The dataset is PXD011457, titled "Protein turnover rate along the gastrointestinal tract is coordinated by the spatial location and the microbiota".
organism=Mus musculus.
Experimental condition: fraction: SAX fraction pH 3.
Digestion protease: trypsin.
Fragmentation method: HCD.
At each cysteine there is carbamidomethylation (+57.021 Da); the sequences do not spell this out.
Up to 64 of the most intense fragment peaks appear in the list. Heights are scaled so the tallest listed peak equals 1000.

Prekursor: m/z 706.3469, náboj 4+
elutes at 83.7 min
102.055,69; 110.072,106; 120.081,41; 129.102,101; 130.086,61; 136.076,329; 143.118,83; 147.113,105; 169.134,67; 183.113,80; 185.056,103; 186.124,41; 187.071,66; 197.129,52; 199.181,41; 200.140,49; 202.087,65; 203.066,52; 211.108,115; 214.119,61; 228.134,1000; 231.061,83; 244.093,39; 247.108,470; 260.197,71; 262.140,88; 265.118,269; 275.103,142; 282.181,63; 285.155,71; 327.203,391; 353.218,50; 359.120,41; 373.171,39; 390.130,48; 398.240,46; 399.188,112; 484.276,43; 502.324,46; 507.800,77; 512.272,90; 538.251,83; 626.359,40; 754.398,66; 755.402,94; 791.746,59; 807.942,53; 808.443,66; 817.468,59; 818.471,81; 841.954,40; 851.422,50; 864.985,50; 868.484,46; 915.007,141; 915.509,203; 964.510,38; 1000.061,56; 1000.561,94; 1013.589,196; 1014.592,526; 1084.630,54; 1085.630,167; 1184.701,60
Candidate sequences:
1) EYDDN[Deamidated]GEGITIFRPLHLANKFEDK, 40%
Precursor neutral mass: 2821.358 Da
Fragment assignments: 102.055 (a1) | 110.072 (immonium H) | 120.081 (immonium F) | 129.102 (y1-H2O) | 130.086 (y1-NH3) | 136.076 (immonium Y) | 147.113 (y1) | 244.093 (internal-GEG) | 262.140 (y2) | 265.118 (a2) | 275.103 (b2-H2O) | 359.120 (internal-N[Deamidated]GEG) | 373.171 (y3-H2O) | 390.130 (b3-H2O) | 538.251 (y4) | 807.942 (y13 2+) | 808.443 (y13 2+ isotope) | 851.422 (y7) | 915.007 (y15 2+) | 915.509 (y15 2+ isotope) | 964.510 (y8) | 1000.061 (y17 2+) | 1000.561 (y17 2+ isotope)